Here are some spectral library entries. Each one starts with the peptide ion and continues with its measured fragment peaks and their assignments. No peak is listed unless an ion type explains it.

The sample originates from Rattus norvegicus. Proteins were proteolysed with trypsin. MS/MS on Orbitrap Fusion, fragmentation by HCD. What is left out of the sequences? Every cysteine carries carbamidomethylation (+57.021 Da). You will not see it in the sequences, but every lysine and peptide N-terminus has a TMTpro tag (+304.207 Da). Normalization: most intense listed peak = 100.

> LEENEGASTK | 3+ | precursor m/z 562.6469
159.077 7 int(AS)
187.071 9 int(EG)
226.083 19 int(EN-18)
244.093 17 int(EN)
276.687 7 y2^2
305.215 37 whole tag
390.304 18 a1
418.299 100 b1
451.320 92 y1
547.342 81 b2
552.369 37 y2
639.400 50 y3
648.389 13 a3
658.373 10 b3-18
676.385 69 b3
767.461 12 y5
772.415 10 b4-18
790.427 59 b4
919.468 7 b5
976.491 9 b6
Estimated probability: 99%